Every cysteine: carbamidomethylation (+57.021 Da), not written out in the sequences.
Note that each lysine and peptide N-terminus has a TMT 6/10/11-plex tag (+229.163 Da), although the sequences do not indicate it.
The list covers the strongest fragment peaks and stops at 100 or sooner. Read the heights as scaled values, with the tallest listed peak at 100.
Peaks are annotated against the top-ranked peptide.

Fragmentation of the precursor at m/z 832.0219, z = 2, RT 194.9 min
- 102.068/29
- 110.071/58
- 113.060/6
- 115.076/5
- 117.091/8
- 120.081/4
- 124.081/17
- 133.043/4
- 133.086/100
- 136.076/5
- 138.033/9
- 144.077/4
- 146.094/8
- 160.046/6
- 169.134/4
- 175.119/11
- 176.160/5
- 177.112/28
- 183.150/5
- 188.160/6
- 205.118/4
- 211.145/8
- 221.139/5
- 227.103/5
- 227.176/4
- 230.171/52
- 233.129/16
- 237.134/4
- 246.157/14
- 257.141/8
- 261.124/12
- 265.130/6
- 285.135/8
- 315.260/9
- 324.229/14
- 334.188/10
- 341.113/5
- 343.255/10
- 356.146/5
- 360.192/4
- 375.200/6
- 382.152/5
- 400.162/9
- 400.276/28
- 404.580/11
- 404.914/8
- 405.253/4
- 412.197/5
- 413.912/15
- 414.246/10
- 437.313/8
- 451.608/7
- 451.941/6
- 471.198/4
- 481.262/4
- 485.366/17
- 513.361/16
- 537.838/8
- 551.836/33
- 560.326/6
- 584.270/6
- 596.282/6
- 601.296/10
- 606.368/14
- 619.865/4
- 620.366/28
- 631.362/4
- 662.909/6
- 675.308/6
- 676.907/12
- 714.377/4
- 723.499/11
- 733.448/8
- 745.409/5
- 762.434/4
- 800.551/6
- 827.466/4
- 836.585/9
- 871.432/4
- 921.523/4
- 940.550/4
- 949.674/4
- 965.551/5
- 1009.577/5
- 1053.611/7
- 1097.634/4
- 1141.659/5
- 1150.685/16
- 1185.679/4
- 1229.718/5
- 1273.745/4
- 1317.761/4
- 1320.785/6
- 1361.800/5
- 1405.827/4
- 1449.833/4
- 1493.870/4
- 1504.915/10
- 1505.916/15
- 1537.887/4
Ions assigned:
175.12	y1
246.16	y2
375.20	y3
601.30	y5
714.38	y6
827.47	y7
940.55	y8
1150.69	y10
1320.79	y12
343.26	b1
400.28	b2
513.36	b3
723.50	b5
836.59	b6
949.67	b7
584.27	y5-NH3
315.26	a1
485.37	a3
230.17	whole tag
Possible sequences:
* LGLPLLLLPEEAR: very strong, 99%
Modifications: only the fixed ones; Theoretical neutral mass: 1662.0283 Da; Explained intensity: 23%; Bonds covered: 10 of 12; Protein match: tRNA-splicing endonuclease subunit Sen34 (Tsen34, Q8BMZ5); Precursor neutral mass: 1662.029 Da; Residues the ladder does not order: P4-L5, P9-E10

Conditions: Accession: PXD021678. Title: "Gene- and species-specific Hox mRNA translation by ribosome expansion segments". The sample material stems from Mus musculus. The study asks how a stem-loop in the 5' UTR of mouse Hoxa9 mRNA recruits ribosomes through rRNA expansion segment ES9S. RNA-protein complexes were pulled down with 4xS1m-aptamer fusion RNAs (Hoxa9 elements P3 and P4 in C3H/10T1/2 cell lysate; Hoxa9 IRES180 and an unrelated viral IRES in E11.5 embryo lysate) against an aptamer-only control, and quantified by TMT 6plex. The enzyme used for digestion was trypsin. Acquired on LTQ Orbitrap Elite with HCD.